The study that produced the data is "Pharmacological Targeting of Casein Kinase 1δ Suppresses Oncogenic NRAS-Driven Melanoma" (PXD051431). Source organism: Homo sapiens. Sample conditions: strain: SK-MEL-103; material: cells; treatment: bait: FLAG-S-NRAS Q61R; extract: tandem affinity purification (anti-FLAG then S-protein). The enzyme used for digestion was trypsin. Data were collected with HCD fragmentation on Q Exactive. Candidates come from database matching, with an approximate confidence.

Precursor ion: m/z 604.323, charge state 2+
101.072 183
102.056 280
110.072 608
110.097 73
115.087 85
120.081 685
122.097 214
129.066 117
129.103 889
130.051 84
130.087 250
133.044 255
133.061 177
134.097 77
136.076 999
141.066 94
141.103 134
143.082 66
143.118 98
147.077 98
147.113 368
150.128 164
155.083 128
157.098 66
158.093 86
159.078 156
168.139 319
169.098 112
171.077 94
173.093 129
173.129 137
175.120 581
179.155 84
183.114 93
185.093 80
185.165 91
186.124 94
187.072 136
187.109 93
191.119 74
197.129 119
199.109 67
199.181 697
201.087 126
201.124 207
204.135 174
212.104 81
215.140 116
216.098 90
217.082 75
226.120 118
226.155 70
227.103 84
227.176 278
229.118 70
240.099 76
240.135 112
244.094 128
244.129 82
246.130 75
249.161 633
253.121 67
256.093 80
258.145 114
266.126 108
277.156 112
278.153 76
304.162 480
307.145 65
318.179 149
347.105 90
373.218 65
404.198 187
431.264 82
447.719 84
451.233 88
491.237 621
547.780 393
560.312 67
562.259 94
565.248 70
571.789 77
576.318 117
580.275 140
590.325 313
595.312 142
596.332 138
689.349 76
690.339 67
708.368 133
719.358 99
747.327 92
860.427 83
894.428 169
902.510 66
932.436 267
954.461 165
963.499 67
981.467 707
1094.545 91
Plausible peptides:
1. ILSGEKEFER, probability 99%
Bonds covered: 8 of 9
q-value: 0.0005
Precursor neutral mass: 1206.631 Da
Order taken from the database: G4-E5
Fragment ions:
* 981.467 = y8
* 199.181 = a2
* 120.081 = immonium F
* 491.237 = y8^2
* 175.120 = y1
* 304.162 = y2
* 547.780 = y9^2
* 102.056 = immonium E
* 227.176 = b2
* 894.428 = y7
* 595.312 = precursor-H2O^2
* 580.275 = y4
* 708.368 = y5
* 258.145 = int LSG
* 240.135 = int LSG-H2O
* 562.259 = y4-H2O
* 1094.545 = y9
* 451.233 = y3
* 158.093 = y1-NH3
* 447.719 = y7^2